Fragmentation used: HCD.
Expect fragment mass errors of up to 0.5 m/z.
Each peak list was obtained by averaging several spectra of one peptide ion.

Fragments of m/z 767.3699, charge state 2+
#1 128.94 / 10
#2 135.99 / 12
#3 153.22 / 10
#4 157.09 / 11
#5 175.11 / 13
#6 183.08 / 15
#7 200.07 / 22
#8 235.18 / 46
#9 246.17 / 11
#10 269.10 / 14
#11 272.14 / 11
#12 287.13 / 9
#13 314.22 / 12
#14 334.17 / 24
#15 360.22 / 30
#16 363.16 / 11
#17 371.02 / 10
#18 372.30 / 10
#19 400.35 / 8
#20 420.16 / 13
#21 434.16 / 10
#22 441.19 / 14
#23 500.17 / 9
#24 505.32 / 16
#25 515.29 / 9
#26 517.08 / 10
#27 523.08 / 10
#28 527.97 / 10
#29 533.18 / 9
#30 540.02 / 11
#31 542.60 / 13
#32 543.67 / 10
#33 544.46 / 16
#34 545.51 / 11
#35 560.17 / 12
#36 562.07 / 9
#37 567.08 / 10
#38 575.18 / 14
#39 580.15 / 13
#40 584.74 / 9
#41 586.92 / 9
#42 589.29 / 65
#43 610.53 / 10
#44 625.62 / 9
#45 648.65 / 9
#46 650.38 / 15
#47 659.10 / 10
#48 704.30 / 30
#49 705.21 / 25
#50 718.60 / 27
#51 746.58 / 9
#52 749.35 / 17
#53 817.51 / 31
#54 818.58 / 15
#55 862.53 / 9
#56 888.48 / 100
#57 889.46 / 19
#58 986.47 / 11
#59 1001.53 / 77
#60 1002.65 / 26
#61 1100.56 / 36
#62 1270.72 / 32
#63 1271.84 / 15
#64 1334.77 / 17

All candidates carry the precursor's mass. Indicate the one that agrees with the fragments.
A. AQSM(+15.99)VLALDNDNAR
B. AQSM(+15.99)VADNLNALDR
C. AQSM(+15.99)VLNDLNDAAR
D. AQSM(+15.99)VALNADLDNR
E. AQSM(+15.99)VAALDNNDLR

The peptide is AQSM(+15.99)VLALDNDNAR (A).

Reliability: confident
Marked peaks: 157.09 (y1-18); 175.11 (y1); 183.08 (b2-17); 200.07 (b2); 246.17 (y2); 269.10 (b3-18); 287.13 (b3); 360.22 (y3); 434.16 (b4); 505.32 (a5); 515.29 (b5-18); 533.18 (b5); 589.29 (y5); 704.30 (y6); 817.51 (y7); 818.58 (y7 isotope); 888.48 (y8); 889.46 (y8 isotope); 1001.53 (y9); 1002.65 (y9 isotope); 1100.56 (y10); 1334.77 (y12)